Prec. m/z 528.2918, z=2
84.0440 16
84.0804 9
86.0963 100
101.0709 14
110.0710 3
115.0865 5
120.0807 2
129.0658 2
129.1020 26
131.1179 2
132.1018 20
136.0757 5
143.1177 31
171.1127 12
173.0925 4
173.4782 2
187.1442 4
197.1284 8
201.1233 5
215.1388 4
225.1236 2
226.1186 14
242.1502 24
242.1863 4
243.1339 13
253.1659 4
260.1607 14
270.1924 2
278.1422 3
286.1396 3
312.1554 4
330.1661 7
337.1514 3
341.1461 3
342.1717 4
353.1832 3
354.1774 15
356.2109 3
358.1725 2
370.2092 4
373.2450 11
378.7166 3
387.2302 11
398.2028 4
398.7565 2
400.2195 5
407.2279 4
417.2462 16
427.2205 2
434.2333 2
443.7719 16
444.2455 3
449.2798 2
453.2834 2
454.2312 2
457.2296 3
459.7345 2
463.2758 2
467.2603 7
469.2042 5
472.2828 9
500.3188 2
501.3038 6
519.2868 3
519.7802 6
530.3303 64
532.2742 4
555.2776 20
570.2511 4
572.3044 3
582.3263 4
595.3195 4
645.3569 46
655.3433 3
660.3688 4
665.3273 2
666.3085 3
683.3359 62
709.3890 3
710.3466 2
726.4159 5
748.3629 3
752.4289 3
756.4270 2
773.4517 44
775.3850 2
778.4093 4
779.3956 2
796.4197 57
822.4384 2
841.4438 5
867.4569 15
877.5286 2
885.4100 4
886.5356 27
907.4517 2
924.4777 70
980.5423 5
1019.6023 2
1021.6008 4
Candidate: ITDPQQLQL [99%]
Modified residues: none; Elemental formula: C46H78N12O16; Monoisotopic mass: 1054.5659 Da; Intensity explained: 54%; Bond coverage: 7 of 8; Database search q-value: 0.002; Organism: Homo sapiens; Residues the ladder does not order: I1-T2
Labelled peaks:
m/z 132.1018: y1
m/z 260.1607: y2
m/z 373.2450: y3
m/z 501.3038: y4
m/z 726.4159: y6
m/z 841.4438: y7
m/z 215.1388: b2
m/z 330.1661: b3
m/z 427.2205: b4
m/z 555.2776: b5
m/z 683.3359: b6
m/z 796.4197: b7
m/z 924.4777: b8
m/z 242.1502: y2-H2O
m/z 243.1339: y2-NH3
m/z 709.3890: y6-NH3
m/z 197.1284: b2-H2O
m/z 312.1554: b3-H2O
m/z 665.3273: b6-H2O
m/z 666.3085: b6-NH3
m/z 778.4093: b7-H2O
m/z 779.3956: b7-NH3
m/z 907.4517: b8-NH3
m/z 187.1442: a2
m/z 655.3433: a6
m/z 519.2868: parent-H2O^2
m/z 519.7802: parent-NH3^2
m/z 226.1186: internal PQ
m/z 341.1461: internal DPQ
m/z 354.1774: internal PQQ
m/z 370.2092: internal QQL
m/z 467.2603: internal PQQL
m/z 469.2042: internal DPQQ
m/z 595.3195: internal PQQLQ
m/z 84.0440: imm(Q-NH3)
m/z 86.0963: imm(L/I)
m/z 101.0709: imm(Q)

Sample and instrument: Species: Homo sapiens. The sample: run type: fraction series; strain: SK-N-MC expressing HLA-A*02:01; material: cells; health: Ewing sarcoma; treatment: untreated; extract: HLA class I peptides (bb7.2 immunoprecipitation); fraction: 9. Undigested sample; no protease applied. Spectra were acquired on Orbitrap Fusion.